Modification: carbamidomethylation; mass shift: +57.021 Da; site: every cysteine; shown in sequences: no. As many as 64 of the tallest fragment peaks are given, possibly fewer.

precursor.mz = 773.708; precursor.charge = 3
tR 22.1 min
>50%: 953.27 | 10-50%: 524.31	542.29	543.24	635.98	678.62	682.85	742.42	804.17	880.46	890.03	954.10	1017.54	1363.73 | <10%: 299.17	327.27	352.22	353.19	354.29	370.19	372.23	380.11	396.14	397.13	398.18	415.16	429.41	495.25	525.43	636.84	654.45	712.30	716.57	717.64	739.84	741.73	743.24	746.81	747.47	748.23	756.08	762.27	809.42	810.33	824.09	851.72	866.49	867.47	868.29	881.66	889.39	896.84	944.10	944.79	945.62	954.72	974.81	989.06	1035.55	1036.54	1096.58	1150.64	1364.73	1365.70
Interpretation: GNDGAP[+15.9949]GKNGERGGP[+15.9949]GGPGLP[+15.9949]GPAGK, 35%
Precursor neutral mass: 2318.102 Da
Peak identities:
  372.23 y4
  397.13 b5-H2O
  398.18 b5-NH3
  415.16 b5
  429.41 y5
  524.31 y6-H2O
  525.43 y6-H2O isotope
  542.29 y6
  543.24 y6 isotope
  635.98 y21+++
  678.62 y23+++
  712.30 y8
  756.08 b17++
  804.17 y18++ or b18++
  866.49 y10
  880.46 b20-H2O++
  889.39 b20++
  953.27 y21++
  1150.64 y14

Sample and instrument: The sample under study is from Mus musculus. The proteins had been digested by trypsin. Precursors were fragmented using CID. Fragment masses are of low resolution, good to about 0.5 m/z.